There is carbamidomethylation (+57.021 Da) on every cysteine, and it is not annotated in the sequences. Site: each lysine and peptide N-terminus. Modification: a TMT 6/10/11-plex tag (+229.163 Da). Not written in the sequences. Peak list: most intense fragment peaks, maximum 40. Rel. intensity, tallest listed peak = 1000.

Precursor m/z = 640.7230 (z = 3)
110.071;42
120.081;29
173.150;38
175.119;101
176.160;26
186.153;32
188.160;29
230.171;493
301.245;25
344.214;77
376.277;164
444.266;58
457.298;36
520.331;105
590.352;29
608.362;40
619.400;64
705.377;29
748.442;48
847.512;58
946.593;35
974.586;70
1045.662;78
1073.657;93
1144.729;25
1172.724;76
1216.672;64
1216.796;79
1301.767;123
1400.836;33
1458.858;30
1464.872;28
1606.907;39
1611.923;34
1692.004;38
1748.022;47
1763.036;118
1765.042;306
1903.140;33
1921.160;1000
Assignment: NICKVVEVGSK
Confidence: 0.99
Other contenders: none close
Precursor error: -0.6 ppm
Backbone bonds with an ion: 8 of 10
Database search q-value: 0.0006
Organism: Homo sapiens
What each peak is: 376.277 is y1, 520.331 is y3, 619.400 is y4, 748.442 is y5, 847.512 is y6, 344.214 is b1, 457.298 is b2, 974.586 is b4, 1073.657 is b5, 1172.724 is b6, 1301.767 is b7, 1400.836 is b8, 946.593 is a4, 1045.662 is a5, 1144.729 is a6, 230.171 is tag ion

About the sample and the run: The sample comes from Homo sapiens. Experimental condition: strain: iPSC line with NKX2-1 GFP and SFTPC tdTomato reporters; material: iPSC-derived alveolar epithelial type 2 cells; genotype: doxycycline-inducible KRAS G12D in AAVS1; extract: whole proteome; tmt mix: doxycycline vs vehicle. Proteolytic enzyme: trypsin. What were the spectra measured on? Q Exactive HF-X. Processing: isotope clusters collapsed and converted to charge 1; other peaks left as measured.